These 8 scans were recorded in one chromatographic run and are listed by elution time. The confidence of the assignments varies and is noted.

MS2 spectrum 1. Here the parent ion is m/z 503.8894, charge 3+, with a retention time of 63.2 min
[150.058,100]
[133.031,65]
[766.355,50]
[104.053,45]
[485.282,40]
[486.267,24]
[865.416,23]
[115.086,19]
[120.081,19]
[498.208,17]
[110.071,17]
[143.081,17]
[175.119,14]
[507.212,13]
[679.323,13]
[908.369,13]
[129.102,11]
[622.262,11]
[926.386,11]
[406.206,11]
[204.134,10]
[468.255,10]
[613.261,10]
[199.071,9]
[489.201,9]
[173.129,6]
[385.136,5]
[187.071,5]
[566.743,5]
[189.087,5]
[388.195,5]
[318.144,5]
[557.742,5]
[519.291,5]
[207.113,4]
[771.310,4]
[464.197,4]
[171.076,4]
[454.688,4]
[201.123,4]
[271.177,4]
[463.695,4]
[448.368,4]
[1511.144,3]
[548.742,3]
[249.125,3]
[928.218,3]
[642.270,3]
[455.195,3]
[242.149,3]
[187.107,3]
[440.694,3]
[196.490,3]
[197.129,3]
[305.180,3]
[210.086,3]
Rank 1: ESGEKEEHSFTVM 0.85; else another sequence or form 0.15
Ions assigned: 150.06: y1 | 104.05: immonium M | 120.08: immonium F | 498.21: prec-NH3+++ | 110.07: immonium H | 507.21: b9++ | 908.37: b8-H2O | 622.26: b11-H2O++ | 926.39: b8 | 199.07: b2-H2O | 173.13: internal-TV-CO | 385.14: b4-H2O | 187.07: internal-GE | 189.09: a2 | 771.31: b7-H2O | 464.20: b8++ M+1 | 454.69: b8-H2O++ | 201.12: internal-TV | 463.70: b8++ | 249.13: y2 | 642.27: b6-H2O

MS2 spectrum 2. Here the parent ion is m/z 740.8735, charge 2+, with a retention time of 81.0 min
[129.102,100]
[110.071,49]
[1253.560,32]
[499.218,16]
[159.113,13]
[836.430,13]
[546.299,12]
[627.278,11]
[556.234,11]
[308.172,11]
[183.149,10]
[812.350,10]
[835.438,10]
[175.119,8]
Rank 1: KVADALANAAGHLDD 0.90
Ions assigned: 110.07: immonium H | 1253.56: y13 | 499.22: y4 | 627.28: y6 | 556.23: y5 | 308.17: internal-GHL | 812.35: y8

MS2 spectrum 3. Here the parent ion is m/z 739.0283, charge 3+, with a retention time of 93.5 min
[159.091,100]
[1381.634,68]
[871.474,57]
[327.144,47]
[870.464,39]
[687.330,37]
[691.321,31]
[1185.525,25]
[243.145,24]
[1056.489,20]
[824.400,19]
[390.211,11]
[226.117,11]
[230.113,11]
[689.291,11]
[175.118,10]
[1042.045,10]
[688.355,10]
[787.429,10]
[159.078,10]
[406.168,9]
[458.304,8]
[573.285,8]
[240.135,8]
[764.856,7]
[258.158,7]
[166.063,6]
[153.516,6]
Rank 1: GTWVNKFPVEMTHNHNFR selected as M+1 0.99
Ions assigned: 159.09: immonium W | 1381.63: y11 | 327.14: b3-H2O | 687.33: y5 | 691.32: y11++ | 1185.53: y9 | 243.15: internal-NK | 1056.49: y8 | 824.40: y6 | 390.21: internal-NKF | 175.12: y1 | 159.08: b2 | 573.29: y4 | 764.86: y12++

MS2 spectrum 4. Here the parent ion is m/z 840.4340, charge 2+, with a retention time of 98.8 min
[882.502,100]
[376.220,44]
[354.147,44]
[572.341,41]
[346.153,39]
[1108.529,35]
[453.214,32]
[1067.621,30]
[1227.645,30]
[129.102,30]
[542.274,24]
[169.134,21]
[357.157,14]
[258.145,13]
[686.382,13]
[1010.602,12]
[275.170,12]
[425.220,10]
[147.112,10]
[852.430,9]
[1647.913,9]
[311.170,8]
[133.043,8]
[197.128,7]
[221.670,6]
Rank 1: C[+39.9949]LPVC[+57.0215]GKPVNPVTQK 0.70; else another sequence or form 0.30
Ions assigned: 882.50: y8 | 376.22: y3 | 354.15: b3 | 572.34: y5 | 346.15: internal-C[+57.0215]GK | 1108.53: b10 | 453.21: b4 | 1067.62: y10 | 1227.65: y11 | 129.10: y1-H2O | 542.27: internal-PVC[+57.0215]GK | 169.13: internal-PV-CO | 357.16: internal-PVC[+57.0215] | 258.15: y2-NH3 | 686.38: y6 | 1010.60: y9 | 275.17: y2 | 425.22: a4 | 147.11: y1 | 311.17: internal-PVN | 133.04: immonium C(cam) | 197.13: internal-PV

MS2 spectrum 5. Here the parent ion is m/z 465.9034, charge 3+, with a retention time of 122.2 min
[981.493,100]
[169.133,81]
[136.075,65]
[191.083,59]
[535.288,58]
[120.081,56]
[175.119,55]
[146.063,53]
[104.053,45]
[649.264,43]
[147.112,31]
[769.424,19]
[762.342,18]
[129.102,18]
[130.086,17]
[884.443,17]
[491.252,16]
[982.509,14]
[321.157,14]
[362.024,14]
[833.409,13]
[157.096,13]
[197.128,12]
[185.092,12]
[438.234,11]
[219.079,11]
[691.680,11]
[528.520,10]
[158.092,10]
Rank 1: MSPVPDLVPGSFK and a sodium ion in place of a proton (+21.982 Da), position not fixed by the fragments 0.90
Ions assigned: 981.49: y9 | 169.13: internal-PV-CO | 191.08: a2 | 535.29: y5 | 120.08: immonium F | 104.05: immonium M | 649.26: b6 | 147.11: y1 | 762.34: b7 | 129.10: y1-H2O | 130.09: y1-NH3 | 884.44: y8 | 491.25: y9++ | 157.10: internal-SP-CO | 197.13: internal-PV | 185.09: internal-SP | 438.23: y4 | 219.08: b2

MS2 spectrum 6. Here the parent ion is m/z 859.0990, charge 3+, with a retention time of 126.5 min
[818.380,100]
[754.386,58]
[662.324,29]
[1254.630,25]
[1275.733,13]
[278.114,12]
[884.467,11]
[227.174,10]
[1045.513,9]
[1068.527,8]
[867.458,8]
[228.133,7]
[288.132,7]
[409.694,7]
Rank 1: LKPESELSPSWIYNLPGM[+15.9949]QQNK 0.40; else LKPESELSPSWIYNLP[+15.9949]GMQQNK 0.20; else another sequence or form 0.40
Ions assigned, assuming the first: 818.38: y7 | 754.39: y12++ | 1254.63: b11 | 278.11: internal-YN | 884.47: b8 | 1045.51: y9 | 867.46: b8-NH3 | 228.13: internal-NL | 409.69: y7++

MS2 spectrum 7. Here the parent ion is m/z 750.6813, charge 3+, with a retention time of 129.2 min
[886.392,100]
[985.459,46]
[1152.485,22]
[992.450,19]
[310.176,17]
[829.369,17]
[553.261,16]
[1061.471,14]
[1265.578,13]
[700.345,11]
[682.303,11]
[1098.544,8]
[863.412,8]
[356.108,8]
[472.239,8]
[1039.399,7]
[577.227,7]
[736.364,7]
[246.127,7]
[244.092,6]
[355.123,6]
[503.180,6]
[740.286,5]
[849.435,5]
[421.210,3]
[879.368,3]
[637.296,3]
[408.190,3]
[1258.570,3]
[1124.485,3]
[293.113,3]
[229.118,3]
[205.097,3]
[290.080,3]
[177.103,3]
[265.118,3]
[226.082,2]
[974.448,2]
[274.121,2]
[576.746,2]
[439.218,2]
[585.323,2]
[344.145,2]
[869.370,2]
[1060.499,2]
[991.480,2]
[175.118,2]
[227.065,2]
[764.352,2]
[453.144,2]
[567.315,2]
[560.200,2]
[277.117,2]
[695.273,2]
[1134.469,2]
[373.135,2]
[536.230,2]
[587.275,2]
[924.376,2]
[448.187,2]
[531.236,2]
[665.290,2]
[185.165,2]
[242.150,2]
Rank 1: LN[+0.9840]DKLDYEC[+57.0215]LVGFENEYK 0.98
Ions assigned: 886.39: y7 | 985.46: y8 | 1152.49: b9 | 992.45: b8 | 310.18: y2 | 829.37: y6 | 553.26: y4 | 1265.58: b10 | 700.35: b6 | 682.30: y5 | 1098.54: y9 | 863.41: b7 | 472.24: b4 | 246.13: internal-C[+57.0215]L-CO | 244.09: internal-EN | 355.12: internal-ENE-H2O | 421.21: y3-H2O | 1258.57: y10 | 1124.49: a9 | 293.11: internal-YE | 229.12: b2 | 205.10: internal-GF | 290.08: internal-EC[+57.0215] | 177.10: internal-GF-CO | 265.12: internal-YE-CO | 226.08: internal-EN-H2O | 974.45: b8-H2O | 274.12: internal-C[+57.0215]L | 576.75: b9++ | 439.22: y3 | 585.32: b5 | 344.15: b3 | 869.37: y7-NH3 | 453.14: internal-YEC[+57.0215] | 567.32: b5-H2O | 277.12: internal-FE | 1134.47: b9-H2O | 373.14: internal-ENE | 536.23: y4-NH3

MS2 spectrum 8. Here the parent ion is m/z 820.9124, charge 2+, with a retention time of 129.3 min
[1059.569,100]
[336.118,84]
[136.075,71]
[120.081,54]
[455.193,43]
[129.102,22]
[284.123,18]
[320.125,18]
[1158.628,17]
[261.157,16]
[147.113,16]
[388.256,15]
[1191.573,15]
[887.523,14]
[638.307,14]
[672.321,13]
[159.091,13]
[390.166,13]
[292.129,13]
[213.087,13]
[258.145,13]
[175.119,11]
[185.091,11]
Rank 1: YGDFVGDISEAVIQK 0.90
Ions assigned: 1059.57: y10 | 336.12: b3 | 136.08: immonium Y | 120.08: immonium F | 129.10: y1-H2O | 320.13: internal-GDF | 1158.63: y11 | 147.11: y1 | 388.26: y3 | 887.52: y8 | 258.15: y2-NH3

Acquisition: Protein digestion was performed with trypsin. Instrument of acquisition: Q Exactive Plus.